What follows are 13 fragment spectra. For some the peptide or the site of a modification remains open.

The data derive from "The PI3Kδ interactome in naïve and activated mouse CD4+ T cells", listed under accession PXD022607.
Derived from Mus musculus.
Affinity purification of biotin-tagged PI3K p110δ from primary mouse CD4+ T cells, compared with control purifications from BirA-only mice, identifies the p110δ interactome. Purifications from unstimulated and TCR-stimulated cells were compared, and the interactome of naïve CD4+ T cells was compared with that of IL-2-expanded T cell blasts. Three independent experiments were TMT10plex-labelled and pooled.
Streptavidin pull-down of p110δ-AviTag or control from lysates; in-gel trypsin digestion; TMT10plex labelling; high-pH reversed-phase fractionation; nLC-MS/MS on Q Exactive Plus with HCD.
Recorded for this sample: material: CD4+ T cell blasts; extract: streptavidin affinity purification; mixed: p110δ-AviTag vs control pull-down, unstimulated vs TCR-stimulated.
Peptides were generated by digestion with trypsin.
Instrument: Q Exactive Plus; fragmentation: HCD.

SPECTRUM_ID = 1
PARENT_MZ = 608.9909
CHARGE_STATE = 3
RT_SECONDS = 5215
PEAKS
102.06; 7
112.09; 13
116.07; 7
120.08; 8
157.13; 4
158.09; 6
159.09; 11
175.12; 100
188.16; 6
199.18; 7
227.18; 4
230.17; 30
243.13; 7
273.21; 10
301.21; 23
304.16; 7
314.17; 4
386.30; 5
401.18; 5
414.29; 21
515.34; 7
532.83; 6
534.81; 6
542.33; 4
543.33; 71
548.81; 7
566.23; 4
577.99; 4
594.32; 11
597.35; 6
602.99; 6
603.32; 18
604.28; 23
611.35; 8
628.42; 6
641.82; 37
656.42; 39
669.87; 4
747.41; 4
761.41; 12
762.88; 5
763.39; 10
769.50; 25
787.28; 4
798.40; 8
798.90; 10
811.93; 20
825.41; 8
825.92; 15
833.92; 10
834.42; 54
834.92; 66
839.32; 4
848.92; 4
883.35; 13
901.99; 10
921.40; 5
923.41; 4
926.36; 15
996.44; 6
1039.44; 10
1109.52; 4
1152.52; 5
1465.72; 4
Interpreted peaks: 102.06 (E immonium) | 112.09 (R-NH3 immonium) | 158.09 (y1-NH3) | 159.09 (W immonium) | 175.12 (y1) | 199.18 (int(IL-CO)) | 227.18 (int(IL)) | 230.17 (cleaved tag) | 243.13 (int(IE)) | 273.21 (a1) | 301.21 (b1) | 304.16 (y2) | 386.30 (a2) | 401.18 (y3-NH3) | 414.29 (b2) | 515.34 (a3) | 543.33 (b3) | 602.99 (parent-H2O³⁺) | 603.32 (parent-NH3³⁺) | 604.28 (y4) | 628.42 (a4) | 641.82 (y10²⁺) | 656.42 (b4) | 762.88 (y12²⁺) | 769.50 (b5) | 839.32 (y6-NH3) | 926.36 (y7-NH3) | 1039.44 (y8-NH3) | 1152.52 (y9-NH3)
Candidate sequences:
1. [+229.1629]-AIEILISTEWNER and a sodium ion in place of a proton (+21.982 Da), position not fixed by the fragments, probability 90%

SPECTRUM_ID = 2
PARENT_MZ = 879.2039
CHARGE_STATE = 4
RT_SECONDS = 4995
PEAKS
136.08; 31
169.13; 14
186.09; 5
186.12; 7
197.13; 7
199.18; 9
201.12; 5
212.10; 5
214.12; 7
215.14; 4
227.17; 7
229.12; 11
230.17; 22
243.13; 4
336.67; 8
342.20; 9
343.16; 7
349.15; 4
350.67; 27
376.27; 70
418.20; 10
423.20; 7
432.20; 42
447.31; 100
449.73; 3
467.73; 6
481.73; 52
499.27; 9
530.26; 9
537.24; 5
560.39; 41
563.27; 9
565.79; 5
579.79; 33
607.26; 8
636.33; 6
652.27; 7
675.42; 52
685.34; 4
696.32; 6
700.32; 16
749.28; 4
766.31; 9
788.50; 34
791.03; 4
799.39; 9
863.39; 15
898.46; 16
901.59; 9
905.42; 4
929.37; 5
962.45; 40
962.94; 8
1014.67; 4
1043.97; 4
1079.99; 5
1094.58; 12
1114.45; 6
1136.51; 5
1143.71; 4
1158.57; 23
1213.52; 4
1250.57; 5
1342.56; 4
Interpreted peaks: 136.08 (Y immonium) | 169.13 (int(VP-CO)) | 186.09 (int(AN)) | 186.12 (int(NV-CO)) | 197.13 (int(VP)) | 199.18 (int(LI-CO)) | 201.12 (int(VE-CO)) | 212.10 (int(PN)) | 214.12 (int(NV)) | 215.14 (int(EL-CO)) | 227.17 (int(LI)) | 229.12 (int(VE)) | 230.17 (cleaved tag) | 243.13 (int(EL)) | 342.20 (int(VEL)) | 343.16 (int(NVE)) | 349.15 (int(NYA)) | 350.67 (b4²⁺) | 376.27 (y1) | 423.20 (b5-H2O²⁺) | 432.20 (b5²⁺) | 447.31 (y2) | 481.73 (b6²⁺) | 499.27 (b3-CH4SO) | 530.26 (b7²⁺) | 537.24 (int(PGGPNN)) | 560.39 (y3) | 563.27 (b3) | 579.79 (b8²⁺) | 636.33 (b4-CH4SO) | 675.42 (y4) | 685.34 (b11²⁺) | 700.32 (b4) | 788.50 (y5) | 799.39 (b5-CH4SO) | 863.39 (b5) | 898.46 (b6-CH4SO) | 901.59 (y6) | 905.42 (b15²⁺) | 962.45 (b6) | 1014.67 (y7) | 1043.97 (b17²⁺) | 1094.58 (b8-CH4SO) | 1136.51 (b19²⁺) | 1143.71 (y8) | 1158.57 (b8) | 1250.57 (b21²⁺)
Candidate sequences:
1. [+229.1629]-M[+15.9949]ADHYVPVPGGPNNN[+0.9840]NYANVELILDIAK[+229.1629], probability 35%
2. [+229.1629]-M[+15.9949]ADHYVPVPGGPN[+0.9840]NNNYANVELILDIAK[+229.1629], probability 30%
3. [+229.1629]-M[+15.9949]ADHYVPVPGGPNN[+0.9840]NNYANVELILDIAK[+229.1629], probability 25%
The peaks do not settle the modification site.

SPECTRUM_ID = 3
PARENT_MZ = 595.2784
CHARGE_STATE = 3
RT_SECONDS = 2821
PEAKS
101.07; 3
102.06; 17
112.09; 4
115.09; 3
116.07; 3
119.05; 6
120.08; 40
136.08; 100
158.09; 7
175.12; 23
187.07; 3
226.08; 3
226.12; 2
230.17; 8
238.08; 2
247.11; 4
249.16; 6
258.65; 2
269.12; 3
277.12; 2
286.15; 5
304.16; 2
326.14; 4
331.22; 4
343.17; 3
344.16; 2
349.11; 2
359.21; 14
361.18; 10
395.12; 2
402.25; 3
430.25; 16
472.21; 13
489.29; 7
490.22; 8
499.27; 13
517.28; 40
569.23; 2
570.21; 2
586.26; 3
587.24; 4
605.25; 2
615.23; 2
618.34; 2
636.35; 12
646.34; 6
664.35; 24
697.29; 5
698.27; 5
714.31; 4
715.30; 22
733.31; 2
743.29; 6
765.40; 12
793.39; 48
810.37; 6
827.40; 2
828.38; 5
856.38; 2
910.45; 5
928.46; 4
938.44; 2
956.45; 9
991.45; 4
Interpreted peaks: 101.07 (Q immonium) | 102.06 (E immonium) | 112.09 (R-NH3 immonium) | 120.08 (F immonium) | 136.08 (Y immonium) | 158.09 (y1-NH3) | 175.12 (y1) | 187.07 (int(EG)) | 226.08 (int(QN[-17.0265])) | 230.17 (cleaved tag) | 277.12 (int(FE)) | 286.15 (y2-H2O) | 304.16 (y2) | 331.22 (a1) | 343.17 (y3-H2O) | 344.16 (y3-NH3) | 359.21 (b1) | 361.18 (y3) | 402.25 (a2) | 430.25 (b2) | 472.21 (y4-H2O) | 489.29 (a3) | 490.22 (y4) | 499.27 (b3-H2O) | 517.28 (b3) | 569.23 (y5-H2O) | 570.21 (y5-NH3) | 587.24 (y5) | 636.35 (a4) | 646.34 (b4-H2O) | 664.35 (b4) | 697.29 (y6-H2O) | 698.27 (y6-NH3) | 715.30 (y6) | 765.40 (a5) | 793.39 (b5) | 810.37 (y7-H2O) | 828.38 (y7) | 928.46 (a6) | 938.44 (b6-H2O) | 956.45 (b6) | 991.45 (y8)
Candidate sequences:
1. [+229.1629]-EASFEYLQN[-17.0265]EGER, probability 75%

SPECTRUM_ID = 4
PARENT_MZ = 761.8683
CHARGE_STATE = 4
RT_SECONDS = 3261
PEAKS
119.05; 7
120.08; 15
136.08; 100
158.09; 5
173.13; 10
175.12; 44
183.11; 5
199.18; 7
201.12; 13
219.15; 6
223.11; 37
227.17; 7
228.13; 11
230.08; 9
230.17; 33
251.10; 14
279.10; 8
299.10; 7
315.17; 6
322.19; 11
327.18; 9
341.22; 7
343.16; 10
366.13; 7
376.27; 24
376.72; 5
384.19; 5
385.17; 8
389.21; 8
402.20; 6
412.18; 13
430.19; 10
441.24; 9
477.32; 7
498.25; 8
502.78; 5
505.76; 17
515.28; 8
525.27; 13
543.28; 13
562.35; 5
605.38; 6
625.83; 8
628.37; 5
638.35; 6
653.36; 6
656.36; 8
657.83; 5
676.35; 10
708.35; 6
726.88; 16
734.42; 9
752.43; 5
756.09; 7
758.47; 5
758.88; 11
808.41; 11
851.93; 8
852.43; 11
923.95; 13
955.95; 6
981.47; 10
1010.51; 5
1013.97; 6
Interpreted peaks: 136.08 (Y immonium) | 158.09 (y1-NH3) | 173.13 (a2) | 175.12 (y1) | 183.11 (b2-H2O) | 201.12 (b2) | 228.13 (int(GGL)) | 230.08 (int(DGG)) | 230.17 (cleaved tag) | 341.22 (int(GGLL)) | 343.16 (int(DGGL)) | 366.13 (int(SYD)) | 389.21 (y3) | 402.20 (a5) | 412.18 (b5-H2O) | 430.19 (b5) | 502.78 (y6²⁺) | 515.28 (a6) | 525.27 (b6-H2O) | 543.28 (b6) | 625.83 (y8-CH4SO²⁺) | 628.37 (a7) | 638.35 (b7-H2O) | 656.36 (b7) | 657.83 (y8²⁺) | 676.35 (y9-CH4SO²⁺) | 708.35 (y9²⁺) | 726.88 (y10-CH4SO²⁺) | 758.88 (y10²⁺) | 923.95 (y14-CH4SO²⁺) | 955.95 (y14²⁺)
Candidate sequences:
1. LSDGGLLLSYDGSSYTTYM[+15.9949]K[+229.1629]EEVDR, probability 90%
Error: -3.1 ppm
Order not shown by the fragments: L1-S2, D3-G5, L8-D11, G12-Y15, Y18-M19, K20-E22, V23-D24

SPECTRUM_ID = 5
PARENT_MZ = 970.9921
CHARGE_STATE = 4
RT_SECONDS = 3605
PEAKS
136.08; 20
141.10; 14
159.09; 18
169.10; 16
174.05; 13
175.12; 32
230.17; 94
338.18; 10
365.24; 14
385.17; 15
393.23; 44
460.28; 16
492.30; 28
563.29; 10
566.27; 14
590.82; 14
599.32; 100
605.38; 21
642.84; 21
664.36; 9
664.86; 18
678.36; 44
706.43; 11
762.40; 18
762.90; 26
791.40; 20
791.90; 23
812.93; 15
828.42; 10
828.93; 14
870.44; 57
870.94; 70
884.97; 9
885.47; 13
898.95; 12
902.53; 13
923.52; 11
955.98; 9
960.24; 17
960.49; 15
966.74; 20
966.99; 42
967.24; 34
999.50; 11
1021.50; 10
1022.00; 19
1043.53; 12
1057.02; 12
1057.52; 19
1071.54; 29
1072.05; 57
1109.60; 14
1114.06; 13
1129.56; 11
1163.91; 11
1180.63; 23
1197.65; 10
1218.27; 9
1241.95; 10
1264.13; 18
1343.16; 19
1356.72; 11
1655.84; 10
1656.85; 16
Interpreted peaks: 136.08 (Y immonium) | 141.10 (int(AP-CO)) | 159.09 (W immonium) | 169.10 (int(AP)) | 175.12 (y1) | 230.17 (cleaved tag) | 338.18 (y2) | 365.24 (a1) | 385.17 (int(PATD)) | 393.23 (b1) | 460.28 (b6²⁺) | 492.30 (b2) | 566.27 (y4) | 590.82 (y7²⁺) | 599.32 (b8²⁺) | 605.38 (b3) | 642.84 (b9²⁺) | 678.36 (b10²⁺) | 706.43 (b4) | 762.40 (b12²⁺) | 762.90 (b12²⁺+i) | 791.40 (y10-NH3²⁺) | 791.90 (y10-NH3²⁺+i) | 812.93 (b13²⁺) | 828.42 (y11²⁺) | 828.93 (y11²⁺+i) | 870.44 (b14²⁺) | 870.94 (b14²⁺+i) | 884.97 (y12²⁺) | 885.47 (y12²⁺+i) | 898.95 (b15²⁺) | 902.53 (b6-NH3) | 923.52 (y5) | 966.74 (parent-NH3⁴⁺) | 966.99 (parent-NH3⁴⁺+i) | 967.24 (parent-NH3⁴⁺+2i) | 1021.50 (b18²⁺) | 1022.00 (b18²⁺+i) | 1057.02 (b19²⁺) | 1057.52 (b19²⁺+i) | 1071.54 (y17²⁺) | 1072.05 (y17²⁺+i) | 1109.60 (y6) | 1180.63 (y7) | 1197.65 (b8) | 1655.84 (y11) | 1656.85 (y11+i)
Candidate sequences:
1. [+229.1629]-YVLTGRYDSAPATDGSGTALGW[+31.9898]TVAWK[+229.1629]NNYR, probability 85%
Error: -5.0 ppm
Order not shown by the fragments: G5-R6, Y7-D8, P11-A12, S16-T18, G21-V24

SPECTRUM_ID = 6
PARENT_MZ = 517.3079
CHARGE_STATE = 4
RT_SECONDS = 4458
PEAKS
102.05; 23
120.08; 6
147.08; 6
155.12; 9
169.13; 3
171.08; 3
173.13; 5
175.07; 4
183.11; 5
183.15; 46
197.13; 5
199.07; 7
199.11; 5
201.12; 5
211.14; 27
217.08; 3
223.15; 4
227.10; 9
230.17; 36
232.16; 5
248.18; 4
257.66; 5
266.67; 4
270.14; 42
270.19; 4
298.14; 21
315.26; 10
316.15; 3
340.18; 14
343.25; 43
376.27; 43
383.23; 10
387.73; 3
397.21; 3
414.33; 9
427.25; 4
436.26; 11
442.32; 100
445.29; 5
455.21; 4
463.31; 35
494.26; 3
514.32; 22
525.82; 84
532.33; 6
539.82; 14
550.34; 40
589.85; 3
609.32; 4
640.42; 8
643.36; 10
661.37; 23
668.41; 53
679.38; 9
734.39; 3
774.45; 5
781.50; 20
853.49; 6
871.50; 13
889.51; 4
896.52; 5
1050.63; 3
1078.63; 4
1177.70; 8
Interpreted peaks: 102.05 (E immonium) | 169.13 (int(VP-CO)) | 171.08 (int(ES[-18.0106]-CO)) | 173.13 (int(TV-CO)) | 183.11 (int(TV-H2O)) | 183.15 (int(PL-CO)) | 197.13 (int(VP)) | 199.07 (int(ES[-18.0106])) | 199.11 (int(PE-CO)) | 201.12 (int(TV)) | 211.14 (int(PL)) | 217.08 (int(DT)) | 223.15 (y2-H2O²⁺) | 227.10 (int(PE)) | 230.17 (cleaved tag) | 232.16 (y2²⁺) | 257.66 (y3-H2O²⁺) | 266.67 (y3²⁺) | 298.14 (int(DTV-H2O)) | 315.26 (a1) | 316.15 (int(DTV)) | 340.18 (int(PEL)) | 343.25 (b1) | 376.27 (y1) | 387.73 (y5²⁺) | 414.33 (a2) | 427.25 (y6-H2O²⁺) | 436.26 (y6²⁺) | 442.32 (b2) | 445.29 (y2-H2O) | 455.21 (int(PELD)) | 463.31 (y2) | 514.32 (y3-H2O) | 532.33 (y3) | 640.42 (a4) | 643.36 (y10²⁺) | 661.37 (y4) | 668.41 (b4) | 774.45 (y5) | 781.50 (b5) | 853.49 (y6-H2O) | 871.50 (y6) | 896.52 (b6) | 1078.63 (b8-H2O) | 1177.70 (b9-H2O)
Candidate sequences:
1. [+229.1629]-LVPELDTVVPLES[-18.0106]SK[+229.1629], probability 35%
2. [+229.1629]-LVPELDT[-18.0106]VVPLESSK[+229.1629], probability 25%
3. [+229.1629]-LVPELDTVVPLE[-18.0106]SSK[+229.1629], probability 15%
The peaks do not settle the modification site.

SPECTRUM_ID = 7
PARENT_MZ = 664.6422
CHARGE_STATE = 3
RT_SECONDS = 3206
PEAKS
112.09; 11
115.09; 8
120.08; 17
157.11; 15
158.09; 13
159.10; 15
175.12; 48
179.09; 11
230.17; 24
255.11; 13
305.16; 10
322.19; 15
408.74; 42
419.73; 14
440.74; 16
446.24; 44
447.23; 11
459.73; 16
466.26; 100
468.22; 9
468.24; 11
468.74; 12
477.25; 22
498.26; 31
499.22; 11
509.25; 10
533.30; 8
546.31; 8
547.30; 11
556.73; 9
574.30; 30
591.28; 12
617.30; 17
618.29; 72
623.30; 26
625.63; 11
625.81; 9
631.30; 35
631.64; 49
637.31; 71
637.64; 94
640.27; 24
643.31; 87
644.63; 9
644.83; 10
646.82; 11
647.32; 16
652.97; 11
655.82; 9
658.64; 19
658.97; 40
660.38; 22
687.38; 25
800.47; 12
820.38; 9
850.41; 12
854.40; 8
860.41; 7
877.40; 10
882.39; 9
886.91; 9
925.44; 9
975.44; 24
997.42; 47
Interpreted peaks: 112.09 (R-NH3 immonium) | 120.08 (F immonium) | 157.11 (y1-H2O) | 158.09 (y1-NH3) | 175.12 (y1) | 230.17 (cleaved tag) | 305.16 (y2-NH3) | 322.19 (y2) | 408.74 (y7-CH4SO²⁺) | 440.74 (y7²⁺) | 446.24 (b2) | 466.26 (y8-CH4SO²⁺) | 498.26 (y8²⁺) | 547.30 (y5-CH4SO) | 618.29 (b4) | 643.31 (parent-CH4SO³⁺) | 658.64 (parent-H2O³⁺) | 658.97 (parent-NH3³⁺) | 660.38 (y6-CH4SO) | 854.40 (a6) | 882.39 (b6) | 997.42 (b7)
Candidate sequences:
1. [+229.1629]-TDGDIEDDRLAAM[+15.9949]FR + a sodium ion in place of a proton (+21.982 Da) (site open), probability 90%

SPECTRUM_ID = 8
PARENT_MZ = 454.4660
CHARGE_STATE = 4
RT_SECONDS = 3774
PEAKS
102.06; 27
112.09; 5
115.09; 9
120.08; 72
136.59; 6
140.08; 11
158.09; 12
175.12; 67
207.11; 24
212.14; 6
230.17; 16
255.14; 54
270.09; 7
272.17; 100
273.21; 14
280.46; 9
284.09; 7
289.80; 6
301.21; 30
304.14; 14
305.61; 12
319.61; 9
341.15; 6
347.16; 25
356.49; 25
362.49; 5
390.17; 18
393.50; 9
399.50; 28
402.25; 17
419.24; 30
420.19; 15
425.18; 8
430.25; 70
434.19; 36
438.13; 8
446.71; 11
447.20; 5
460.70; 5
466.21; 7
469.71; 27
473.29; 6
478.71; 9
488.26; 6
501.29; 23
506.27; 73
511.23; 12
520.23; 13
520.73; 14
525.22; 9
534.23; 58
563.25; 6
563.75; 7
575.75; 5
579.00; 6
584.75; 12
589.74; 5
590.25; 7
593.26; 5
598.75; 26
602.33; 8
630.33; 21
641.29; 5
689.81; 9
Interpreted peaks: 102.06 (E immonium) | 112.09 (R-NH3 immonium) | 120.08 (F immonium) | 136.59 (y2²⁺) | 158.09 (y1-NH3) | 175.12 (y1) | 230.17 (cleaved tag) | 255.14 (y2-NH3) | 272.17 (y2) | 273.21 (a1) | 301.21 (b1) | 347.16 (y12⁴⁺) | 402.25 (a2) | 419.24 (y3) | 430.25 (b2) | 473.29 (a3) | 488.26 (y4-H2O) | 501.29 (b3) | 506.27 (y4) | 584.75 (y10-NH3²⁺) | 593.26 (y10²⁺) | 602.33 (y5-NH3) | 630.33 (b4)
Candidate sequences:
1. [+229.1629]-AEAEAQAEELSFPR with a potassium ion in place of a proton (+37.956 Da) (unlocalised), probability 90%

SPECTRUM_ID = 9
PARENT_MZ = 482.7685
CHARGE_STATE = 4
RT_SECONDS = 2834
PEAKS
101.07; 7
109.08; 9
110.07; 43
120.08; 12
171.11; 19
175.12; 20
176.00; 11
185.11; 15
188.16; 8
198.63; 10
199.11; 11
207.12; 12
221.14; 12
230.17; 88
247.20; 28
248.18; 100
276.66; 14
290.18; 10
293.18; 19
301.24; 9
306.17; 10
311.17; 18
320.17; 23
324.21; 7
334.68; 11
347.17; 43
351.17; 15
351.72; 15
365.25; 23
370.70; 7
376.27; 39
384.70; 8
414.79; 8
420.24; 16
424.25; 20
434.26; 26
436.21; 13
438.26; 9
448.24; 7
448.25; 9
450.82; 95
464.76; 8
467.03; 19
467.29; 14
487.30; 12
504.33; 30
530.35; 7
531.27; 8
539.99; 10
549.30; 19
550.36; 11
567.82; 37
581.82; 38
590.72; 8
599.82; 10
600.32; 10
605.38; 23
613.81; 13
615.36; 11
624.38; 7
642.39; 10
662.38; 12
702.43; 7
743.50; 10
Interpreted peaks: 101.07 (Q immonium) | 110.07 (H immonium) | 230.17 (cleaved tag) | 351.72 (y4²⁺) | 376.27 (y1) | 448.24 (b1) | 487.30 (y2-NH3) | 504.33 (y2) | 531.27 (b2-CH4SO) | 605.38 (y3) | 613.81 (b8²⁺) | 702.43 (y4)
Candidate sequences:
1. [+229.1629]-W[+31.9898]M[+15.9949]LAGRPHPTQK[+229.1629], probability 85%
Error: -2.8 ppm
Order not shown by the fragments: M2-H8

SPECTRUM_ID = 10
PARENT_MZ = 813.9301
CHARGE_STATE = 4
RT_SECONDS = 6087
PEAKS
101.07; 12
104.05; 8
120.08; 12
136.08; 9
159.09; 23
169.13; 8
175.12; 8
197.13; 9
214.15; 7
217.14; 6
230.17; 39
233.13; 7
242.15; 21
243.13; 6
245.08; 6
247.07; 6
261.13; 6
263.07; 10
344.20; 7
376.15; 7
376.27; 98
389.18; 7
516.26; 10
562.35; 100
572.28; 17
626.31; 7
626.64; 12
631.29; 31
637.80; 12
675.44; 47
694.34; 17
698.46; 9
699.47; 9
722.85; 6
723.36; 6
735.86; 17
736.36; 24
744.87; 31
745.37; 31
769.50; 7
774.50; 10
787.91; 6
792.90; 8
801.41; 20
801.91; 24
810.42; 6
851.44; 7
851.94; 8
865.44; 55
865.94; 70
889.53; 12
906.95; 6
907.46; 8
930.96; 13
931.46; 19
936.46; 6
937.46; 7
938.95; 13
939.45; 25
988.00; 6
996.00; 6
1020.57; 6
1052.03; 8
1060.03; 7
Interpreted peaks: 101.07 (Q immonium) | 104.05 (M immonium) | 159.09 (W immonium) | 214.15 (int(LQ-CO)) | 230.17 (cleaved tag) | 233.13 (int(M[+15.9949]I-CO)) | 242.15 (int(LQ)) | 247.07 (int(DM)) | 261.13 (int(M[+15.9949]I)) | 376.27 (y1) | 389.18 (int(LQM[+15.9949])) | 516.26 (b3) | 562.35 (y2) | 572.28 (b8²⁺) | 631.29 (b4) | 637.80 (b9²⁺) | 675.44 (y3) | 694.34 (b10²⁺) | 735.86 (b11-H2O²⁺) | 736.36 (b11-H2O²⁺+i) | 744.87 (b11²⁺) | 745.37 (b11²⁺+i) | 774.50 (y4) | 801.41 (b12²⁺) | 801.91 (b12²⁺+i) | 865.44 (b13²⁺) | 865.94 (b13²⁺+i) | 889.53 (y5) | 938.95 (b14²⁺) | 939.45 (b14²⁺+i) | 1020.57 (y6)
Candidate sequences:
1. [+229.1629]-NGDDLRQDMLTLQM[+15.9949]IQLMDVLWK[+229.1629] as its M+2 isotope, probability 85%
2. [+229.1629]-NGDDLRQDMLTLQMIQLM[+15.9949]DVLWK[+229.1629] as its M+2 isotope, probability 10%
The peaks do not settle the modification site.
Order not shown by the fragments: N1-D3, L5-D8, I15-L17

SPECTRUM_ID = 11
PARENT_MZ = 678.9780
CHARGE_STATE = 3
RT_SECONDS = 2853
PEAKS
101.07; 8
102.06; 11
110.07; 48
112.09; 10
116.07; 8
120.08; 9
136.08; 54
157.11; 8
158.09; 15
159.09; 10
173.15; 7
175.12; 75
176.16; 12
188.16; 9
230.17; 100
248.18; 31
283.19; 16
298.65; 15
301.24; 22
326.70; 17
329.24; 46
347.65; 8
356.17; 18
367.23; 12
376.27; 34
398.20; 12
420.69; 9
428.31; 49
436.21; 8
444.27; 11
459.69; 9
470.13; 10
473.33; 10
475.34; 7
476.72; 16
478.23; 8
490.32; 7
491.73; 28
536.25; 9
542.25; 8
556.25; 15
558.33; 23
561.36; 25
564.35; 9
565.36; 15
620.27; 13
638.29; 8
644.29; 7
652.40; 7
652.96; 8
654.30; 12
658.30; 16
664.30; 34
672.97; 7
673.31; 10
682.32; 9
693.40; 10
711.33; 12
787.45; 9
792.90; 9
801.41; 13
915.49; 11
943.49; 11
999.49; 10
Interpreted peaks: 102.06 (E immonium) | 110.07 (H immonium) | 112.09 (R-NH3 immonium) | 136.08 (Y immonium) | 157.11 (y1-H2O) | 158.09 (y1-NH3) | 175.12 (y1) | 230.17 (cleaved tag) | 283.19 (b3²⁺) | 301.24 (a1) | 326.70 (b4²⁺) | 329.24 (b1) | 428.31 (b2) | 491.73 (b6²⁺) | 536.25 (y4-NH3) | 556.25 (b7²⁺) | 565.36 (b3) | 652.40 (b4) | 664.30 (y5-H2O) | 672.97 (parent-H2O³⁺) | 673.31 (parent-NH3³⁺) | 682.32 (y5)
Candidate sequences:
1. [+229.1629]-VVHSYEELEENYTR plus a calcium ion in place of two protons (+37.947 Da), site not determined, probability 90%

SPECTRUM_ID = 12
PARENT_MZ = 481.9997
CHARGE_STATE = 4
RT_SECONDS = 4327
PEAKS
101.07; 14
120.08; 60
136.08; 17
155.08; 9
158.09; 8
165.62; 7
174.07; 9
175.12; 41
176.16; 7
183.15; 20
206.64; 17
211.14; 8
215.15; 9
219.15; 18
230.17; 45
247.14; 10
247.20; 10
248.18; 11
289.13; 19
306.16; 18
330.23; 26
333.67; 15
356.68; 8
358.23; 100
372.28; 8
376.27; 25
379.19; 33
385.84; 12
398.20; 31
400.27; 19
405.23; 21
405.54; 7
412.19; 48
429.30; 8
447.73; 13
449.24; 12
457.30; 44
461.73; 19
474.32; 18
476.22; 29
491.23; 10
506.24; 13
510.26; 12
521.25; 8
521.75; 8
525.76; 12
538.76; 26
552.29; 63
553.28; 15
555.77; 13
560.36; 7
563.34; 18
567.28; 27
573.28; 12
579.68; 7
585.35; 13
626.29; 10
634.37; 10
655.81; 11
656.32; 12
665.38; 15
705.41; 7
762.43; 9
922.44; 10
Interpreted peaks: 101.07 (Q immonium) | 120.08 (F immonium) | 158.09 (y1-NH3) | 175.12 (y1) | 230.17 (cleaved tag) | 289.13 (y2-NH3) | 306.16 (y2) | 330.23 (a1) | 358.23 (b1) | 405.23 (y3) | 429.30 (a2) | 457.30 (b2) | 552.29 (y4) | 585.35 (b3) | 626.29 (y11-H2O²⁺) | 665.38 (y5) | 762.43 (y6) | 922.44 (b6)
Candidate sequences:
1. [+229.1629]-QVQAEVPGSPIFVMR, carrying a calcium ion in place of two protons (+37.947 Da) at an undetermined site, probability 90%

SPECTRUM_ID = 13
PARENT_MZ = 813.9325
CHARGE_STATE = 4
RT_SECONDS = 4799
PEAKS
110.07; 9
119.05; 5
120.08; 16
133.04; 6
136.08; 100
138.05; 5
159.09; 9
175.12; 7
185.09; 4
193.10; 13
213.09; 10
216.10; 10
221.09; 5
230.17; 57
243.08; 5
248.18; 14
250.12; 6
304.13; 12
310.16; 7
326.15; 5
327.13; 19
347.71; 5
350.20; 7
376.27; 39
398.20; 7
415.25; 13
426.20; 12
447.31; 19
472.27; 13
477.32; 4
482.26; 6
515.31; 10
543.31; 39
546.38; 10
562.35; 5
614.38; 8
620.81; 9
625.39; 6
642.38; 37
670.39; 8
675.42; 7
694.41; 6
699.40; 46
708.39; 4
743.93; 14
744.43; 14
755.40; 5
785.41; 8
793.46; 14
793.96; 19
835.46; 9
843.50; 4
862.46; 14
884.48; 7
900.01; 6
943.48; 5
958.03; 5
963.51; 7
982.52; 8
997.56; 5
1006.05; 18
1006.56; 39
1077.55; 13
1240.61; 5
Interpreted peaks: 120.08 (F immonium) | 133.04 (C(cam) immonium) | 136.08 (Y immonium) | 185.09 (int(PD-CO)) | 193.10 (int(GY-CO)) | 213.09 (int(PD)) | 216.10 (int(TN)) | 221.09 (int(GY)) | 230.17 (cleaved tag) | 327.13 (int(PDN)) | 376.27 (y1) | 426.20 (int(PDNV)) | 447.31 (y2) | 472.27 (b3) | 515.31 (a4) | 543.31 (b4) | 546.38 (y3) | 614.38 (a5) | 642.38 (b5) | 670.39 (y7²⁺) | 675.42 (y4) | 699.40 (b6) | 743.93 (y8²⁺) | 744.43 (y8²⁺+i) | 793.46 (y9²⁺) | 793.96 (y9²⁺+i) | 835.46 (y5) | 862.46 (b7) | 900.01 (y11²⁺) | 963.51 (b8) | 982.52 (y6) | 1006.05 (y13²⁺) | 1006.56 (y13²⁺+i) | 1077.55 (b9) | 1240.61 (b10)
Candidate sequences:
1. [+229.1629]-GANAVGYTNYPDNVVFK[+229.1629]FC[+57.0215]EVAK[+229.1629] as its M+2 isotope, probability 98%
Order not shown by the fragments: G1-N3, P11-D12, N13-V14